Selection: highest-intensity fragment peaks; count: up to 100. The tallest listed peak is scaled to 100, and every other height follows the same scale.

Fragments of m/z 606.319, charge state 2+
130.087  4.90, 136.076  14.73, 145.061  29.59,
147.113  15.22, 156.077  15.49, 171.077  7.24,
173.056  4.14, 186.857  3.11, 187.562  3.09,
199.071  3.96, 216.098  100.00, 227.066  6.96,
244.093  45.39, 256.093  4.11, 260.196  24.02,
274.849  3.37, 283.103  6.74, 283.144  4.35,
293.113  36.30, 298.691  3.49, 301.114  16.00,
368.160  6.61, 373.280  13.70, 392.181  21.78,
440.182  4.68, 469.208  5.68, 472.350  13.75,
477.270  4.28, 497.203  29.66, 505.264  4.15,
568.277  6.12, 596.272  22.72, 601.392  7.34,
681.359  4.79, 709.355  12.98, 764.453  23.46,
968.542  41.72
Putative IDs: {"[Carbamidomethyl]-DAGFYEVILK": "75%", "D[Carbamidomethyl]AGFYEVILK": "15%"}
From protein: Myomesin-1 (Myom1, Q62234); Location: 1404-1413
Ion assignments (first sequence):
216.098,a2+
244.093,b2+
968.542,y8+
293.113,int(YE)
497.203,int(GFYE)
145.061,a1+
260.196,y2+
764.453,y6+
392.181,int(YEV)
301.114,b3+
147.113,y1+
136.076,imm(Y)
472.350,y4+
373.280,y3+
601.392,y5+
283.103,b3-H2O+
368.160,int(GFY)
130.087,y1-NH3+
440.182,int(FYE)
505.264,int(YEVI)
173.056,b1+

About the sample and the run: The sample was taken from Mus musculus. Peptides were produced with trypsin as the protease. Instrument used: Q Exactive.